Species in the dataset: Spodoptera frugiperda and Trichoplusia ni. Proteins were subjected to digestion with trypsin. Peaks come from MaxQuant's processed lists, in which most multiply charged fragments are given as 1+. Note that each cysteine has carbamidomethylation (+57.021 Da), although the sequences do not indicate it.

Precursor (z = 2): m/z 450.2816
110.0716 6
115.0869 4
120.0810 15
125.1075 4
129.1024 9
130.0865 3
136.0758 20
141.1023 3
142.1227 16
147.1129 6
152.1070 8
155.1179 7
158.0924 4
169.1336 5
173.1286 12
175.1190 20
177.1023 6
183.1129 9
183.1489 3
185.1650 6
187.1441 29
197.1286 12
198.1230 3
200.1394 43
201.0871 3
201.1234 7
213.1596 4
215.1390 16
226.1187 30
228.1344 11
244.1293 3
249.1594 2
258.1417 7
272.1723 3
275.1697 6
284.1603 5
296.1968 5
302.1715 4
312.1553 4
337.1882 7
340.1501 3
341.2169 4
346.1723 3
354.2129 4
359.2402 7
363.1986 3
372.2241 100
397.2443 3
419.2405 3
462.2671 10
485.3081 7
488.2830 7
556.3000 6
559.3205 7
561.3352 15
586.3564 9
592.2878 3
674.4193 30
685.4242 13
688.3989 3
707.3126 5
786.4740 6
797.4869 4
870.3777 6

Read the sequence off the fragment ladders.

Neutral precursor mass: 898.549 Da, from m/z 450.2816 at charge 2+.

y fragments, read from the C-terminus, starting with one water and one proton (19.018):
y1 147.1129: +128.0951 = K
y2 275.1697: +128.0568 = Q
y3 372.2241: +97.0544 = P
y4 485.3081: +113.0840 = L/I
y5 586.3564: +101.0483 = T
y6 685.4242: +99.0678 = V
y7 786.4740: +101.0498 = T
From: last y ion; to: whole peptide (MH+); difference: 113.08 = L/I

Assigned peptide LTVTIPQK, theoretical mass 898.549 Da. The ladders do not distinguish L from I.

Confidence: 99%
Fragment annotation: 147.1129 [y1], 275.1697 [y2], 372.2241 [y3], 485.3081 [y4], 586.3564 [y5], 685.4242 [y6], 786.4740 [y7], 215.1390 [b2], 129.1024 [y1-18], 130.0865 [y1-17], 258.1417 [y2-17], 354.2129 [y3-18], 197.1286 [b2-18], 296.1968 [b3-18], 397.2443 [b4-18], 187.1441 [a2], 284.1603 [int(TVT-18)], 302.1715 [int(TVT)]